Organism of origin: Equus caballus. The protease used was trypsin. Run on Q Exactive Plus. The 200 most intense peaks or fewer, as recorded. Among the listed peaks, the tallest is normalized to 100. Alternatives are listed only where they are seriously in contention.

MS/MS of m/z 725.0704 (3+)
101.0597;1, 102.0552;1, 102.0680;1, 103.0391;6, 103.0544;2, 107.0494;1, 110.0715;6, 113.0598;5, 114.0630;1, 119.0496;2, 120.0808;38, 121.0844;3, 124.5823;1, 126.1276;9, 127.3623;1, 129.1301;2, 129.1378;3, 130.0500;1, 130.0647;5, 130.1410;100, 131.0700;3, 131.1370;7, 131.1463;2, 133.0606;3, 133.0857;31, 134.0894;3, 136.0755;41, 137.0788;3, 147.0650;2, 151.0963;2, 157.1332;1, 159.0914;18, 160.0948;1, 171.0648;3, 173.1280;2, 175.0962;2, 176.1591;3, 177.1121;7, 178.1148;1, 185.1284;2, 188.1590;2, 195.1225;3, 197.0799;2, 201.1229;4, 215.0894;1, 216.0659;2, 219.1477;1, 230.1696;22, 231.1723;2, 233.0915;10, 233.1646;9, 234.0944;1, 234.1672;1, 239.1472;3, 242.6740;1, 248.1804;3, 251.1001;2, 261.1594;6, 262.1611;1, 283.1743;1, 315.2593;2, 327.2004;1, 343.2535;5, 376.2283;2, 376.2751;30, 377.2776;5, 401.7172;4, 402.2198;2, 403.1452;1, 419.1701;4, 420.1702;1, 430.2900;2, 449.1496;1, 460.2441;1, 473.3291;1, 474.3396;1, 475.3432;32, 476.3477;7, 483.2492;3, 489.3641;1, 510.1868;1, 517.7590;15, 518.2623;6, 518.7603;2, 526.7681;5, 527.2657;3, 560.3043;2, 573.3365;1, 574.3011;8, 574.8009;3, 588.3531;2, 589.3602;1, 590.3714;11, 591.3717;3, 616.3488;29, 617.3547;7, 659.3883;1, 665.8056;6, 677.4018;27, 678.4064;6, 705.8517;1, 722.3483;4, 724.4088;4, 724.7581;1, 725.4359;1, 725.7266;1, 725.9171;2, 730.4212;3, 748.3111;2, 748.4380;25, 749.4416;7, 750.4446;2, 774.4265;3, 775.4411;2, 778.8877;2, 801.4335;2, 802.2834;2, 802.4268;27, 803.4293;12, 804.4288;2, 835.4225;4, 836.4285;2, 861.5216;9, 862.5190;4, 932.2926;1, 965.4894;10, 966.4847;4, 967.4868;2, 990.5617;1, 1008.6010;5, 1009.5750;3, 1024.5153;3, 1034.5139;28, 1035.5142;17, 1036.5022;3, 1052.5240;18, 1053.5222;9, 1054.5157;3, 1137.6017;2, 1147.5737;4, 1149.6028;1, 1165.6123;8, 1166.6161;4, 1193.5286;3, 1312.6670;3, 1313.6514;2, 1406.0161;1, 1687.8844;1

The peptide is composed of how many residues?
15 amino acid residues.

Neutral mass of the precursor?
Computed: 2172.189 Da. Method: (m/z − 1.00728) × 3.

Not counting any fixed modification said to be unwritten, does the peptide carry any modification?
Yep: a TMT 6/10/11-plex tag on the N-terminus and a TMT 6/10/11-plex tag on K15.

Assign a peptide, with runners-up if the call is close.
(tmt)-ISGEWYSIFLASDVK(tmt)
Match probability: 99%
Next best: none close

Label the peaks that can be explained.
m/z 102.0552: imm E
m/z 120.0808: imm F
m/z 121.0844: imm F M+1
m/z 126.1276: reporter ion
m/z 129.1301: reporter ion
m/z 129.1378: reporter ion
m/z 130.1410: reporter ion
m/z 131.1370: reporter ion
m/z 131.1463: reporter ion
m/z 136.0755: imm Y
m/z 137.0788: imm Y M+1
m/z 157.1332: int. LA-28
m/z 159.0914: imm W
m/z 160.0948: imm W M+1
m/z 173.1280: int. SI-28
m/z 185.1284: int. LA
m/z 201.1229: int. SI
m/z 230.1696: tag ion
m/z 231.1723: tag ion M+1
m/z 233.0915: int. YS-18
m/z 233.1646: int. IF-28
m/z 234.0944: int. YS-18 M+1
m/z 234.1672: int. IF-28 M+1
m/z 251.1001: int. YS
m/z 261.1594: int. IF
m/z 262.1611: int. IF M+1
m/z 315.2593: a1
m/z 343.2535: b1
m/z 376.2751: y1
m/z 377.2776: y1 M+1
m/z 430.2900: b2
m/z 475.3432: y2
m/z 476.3477: y2 M+1
m/z 588.3531: a4
m/z 589.3602: a4 M+1
m/z 590.3714: y3
m/z 591.3717: y3 M+1
m/z 616.3488: b4
m/z 617.3547: b4 M+1
m/z 659.3883: y4-18
m/z 677.4018: y4
m/z 678.4064: y4 M+1
m/z 730.4212: y5-18
m/z 748.4380: y5
m/z 749.4416: y5 M+1
m/z 750.4446: y5 M+2
m/z 802.4268: b5
m/z 803.4293: b5 M+1
m/z 804.4288: b5 M+2
m/z 861.5216: y6
m/z 862.5190: y6 M+1
m/z 965.4894: b6
m/z 966.4847: b6 M+1
m/z 967.4868: b6 M+2
m/z 1034.5139: b7-18
m/z 1035.5142: b7-18 M+1
m/z 1052.5240: b7
m/z 1053.5222: b7 M+1
m/z 1165.6123: b8
m/z 1166.6161: b8 M+1
m/z 1312.6670: b9